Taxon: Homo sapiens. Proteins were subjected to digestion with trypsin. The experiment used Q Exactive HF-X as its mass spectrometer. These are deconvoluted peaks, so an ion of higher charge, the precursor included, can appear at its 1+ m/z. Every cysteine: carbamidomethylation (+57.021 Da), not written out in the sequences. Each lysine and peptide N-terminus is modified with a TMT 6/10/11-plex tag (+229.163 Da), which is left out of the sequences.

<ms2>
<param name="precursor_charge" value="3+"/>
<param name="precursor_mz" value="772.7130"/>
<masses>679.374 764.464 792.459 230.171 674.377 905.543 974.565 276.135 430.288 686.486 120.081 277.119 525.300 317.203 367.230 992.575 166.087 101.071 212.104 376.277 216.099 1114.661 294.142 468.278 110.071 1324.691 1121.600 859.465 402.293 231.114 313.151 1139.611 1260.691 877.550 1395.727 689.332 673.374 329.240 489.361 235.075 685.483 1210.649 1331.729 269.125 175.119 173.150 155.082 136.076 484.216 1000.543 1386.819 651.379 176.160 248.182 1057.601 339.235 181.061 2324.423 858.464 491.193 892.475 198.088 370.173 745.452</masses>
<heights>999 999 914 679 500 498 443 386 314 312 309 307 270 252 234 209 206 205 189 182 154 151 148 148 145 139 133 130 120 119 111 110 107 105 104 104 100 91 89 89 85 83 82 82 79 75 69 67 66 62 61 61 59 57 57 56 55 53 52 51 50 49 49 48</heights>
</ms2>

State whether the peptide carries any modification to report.
Yes, the following: oxidation on M9.

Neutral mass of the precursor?
Multiplying (m/z − 1.00728) by 3 gives a neutral mass of 2315.117 Da.

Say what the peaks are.
166.09 y1+ +F, 367.23 b1+ +H, 468.28 b2+ +T, 525.30 b3+ +G, 679.37 b5+ +PG, 792.46 b6+ +I, 905.54 b7+ +L, 992.58 b8+ +S, 1139.61 b9+ +M[Oxidation], 1210.65 b10+ +A, 1324.69 b11+ +N, 1395.73 b12+ +A, 276.14 y2-H2O+, 277.12 y2-NH3+, 974.57 b8-H2O+, 1121.60 b9-H2O+, 1260.69 b11-CH4SO+, 1331.73 b12-CH4SO+, 339.24 a1+, 651.38 a5+, 764.46 a6+, 877.55 a7+, 155.08 GP internal, 198.09 NT-H2O internal, 212.10 PN internal, 216.10 NT internal, 235.08 SM[Oxidation] internal, 269.13 GPN internal, 313.15 PNT internal, 370.17 GPNT internal, 484.22 PNTNG internal, 101.07 immonium Q, 110.07 immonium H, 120.08 immonium F, 230.17 intact tag

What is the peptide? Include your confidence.
HTGPGILSM[Oxidation]ANAGPNTNGSQF (confidence 99%)

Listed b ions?
b1, b2, b3, b5, b6, b7, b8, b9, b10, b11 and b12.

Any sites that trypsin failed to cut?
Missed sites: 0.

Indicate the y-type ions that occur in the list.
y1.